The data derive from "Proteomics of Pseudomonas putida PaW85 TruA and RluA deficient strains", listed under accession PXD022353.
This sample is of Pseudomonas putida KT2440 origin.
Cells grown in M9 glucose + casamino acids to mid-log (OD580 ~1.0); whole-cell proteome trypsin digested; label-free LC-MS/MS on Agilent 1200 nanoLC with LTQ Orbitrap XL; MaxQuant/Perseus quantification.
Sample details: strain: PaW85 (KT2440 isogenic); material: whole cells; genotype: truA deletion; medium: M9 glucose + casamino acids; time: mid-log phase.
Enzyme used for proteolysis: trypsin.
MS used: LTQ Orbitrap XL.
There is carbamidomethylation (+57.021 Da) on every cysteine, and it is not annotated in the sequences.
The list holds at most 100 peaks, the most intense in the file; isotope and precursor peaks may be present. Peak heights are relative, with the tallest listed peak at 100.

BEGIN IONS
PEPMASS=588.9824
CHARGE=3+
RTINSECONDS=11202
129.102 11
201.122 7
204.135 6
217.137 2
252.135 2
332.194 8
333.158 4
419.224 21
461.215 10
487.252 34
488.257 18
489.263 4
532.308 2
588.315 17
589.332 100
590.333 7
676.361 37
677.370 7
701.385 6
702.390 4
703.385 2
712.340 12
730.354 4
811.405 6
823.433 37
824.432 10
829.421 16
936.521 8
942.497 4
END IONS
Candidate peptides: {"FGQQPATVLFSGLSGAGK": 0.99}
Modifications: none
Precursor mass error: +2.7 ppm
Cleavages seen: 10 of 17
Source protein: Sulfate adenylyltransferase subunit 1 (cysNC, Q88NA8)
Precursor neutral mass: 1763.925 Da
Residues the ladder does not order: F1-Q3, P5-T7, S11-G12, G15-A16, G17-K18
Assigned peaks: 129.102 y1-H2O | 201.122 int(TV) | 204.135 y2 | 332.194 y4 | 333.158 b3 | 419.224 y5 | 461.215 b4 | 532.308 y6 | 676.361 y8 | 677.370 y8 isotope | 712.340 b7-H2O | 730.354 b7 | 811.405 b8-H2O | 823.433 y9 | 824.432 y9 isotope | 829.421 b8 | 936.521 y10 | 942.497 b9